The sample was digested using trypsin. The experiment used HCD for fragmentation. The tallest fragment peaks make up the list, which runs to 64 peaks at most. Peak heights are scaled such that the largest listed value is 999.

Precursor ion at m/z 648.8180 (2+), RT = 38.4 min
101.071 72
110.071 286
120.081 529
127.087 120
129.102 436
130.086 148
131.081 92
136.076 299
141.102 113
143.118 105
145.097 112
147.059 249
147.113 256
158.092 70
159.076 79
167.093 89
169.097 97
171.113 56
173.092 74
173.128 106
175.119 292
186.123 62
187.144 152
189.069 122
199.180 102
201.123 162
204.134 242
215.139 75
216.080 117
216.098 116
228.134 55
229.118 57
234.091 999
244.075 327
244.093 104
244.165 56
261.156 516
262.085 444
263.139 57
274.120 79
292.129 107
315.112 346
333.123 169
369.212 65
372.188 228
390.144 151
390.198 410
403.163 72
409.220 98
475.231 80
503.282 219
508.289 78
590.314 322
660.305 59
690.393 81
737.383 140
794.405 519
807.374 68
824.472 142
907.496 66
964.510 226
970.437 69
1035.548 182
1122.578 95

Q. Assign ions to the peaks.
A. F immonium 120.081; y1-H2O 129.102; y1-NH3 130.086; internal-SA-CO 131.081; internal-GL-CO 143.118; a1 147.059; y1 147.113; internal-SA 159.076; internal-GL 171.113; internal-SL-CO 173.128; y2-H2O 186.123; internal-SL 201.123; y2 204.134; internal-SAG 216.098; internal-GLG 228.134; a2 234.091; b2-H2O 244.075; internal-EGG 244.093; y3 261.156; b2 262.085; internal-GFS-H2O 274.120; internal-GFS 292.129; b3-H2O 315.112; b3 333.123; y4-H2O 372.188; b4 390.144; y4 390.198; y5 503.282; y6 590.314; y7 737.383; y8 794.405; y9 907.496; y10 964.510; y11 1035.548; y12 1122.578

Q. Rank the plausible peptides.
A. (+43.01)-MSAGLGFSLEGGK - 0.99

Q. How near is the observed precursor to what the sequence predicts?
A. Theoretical m/z 648.8163; mass error +2.7 ppm.

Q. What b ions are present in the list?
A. b2, b3 and b4.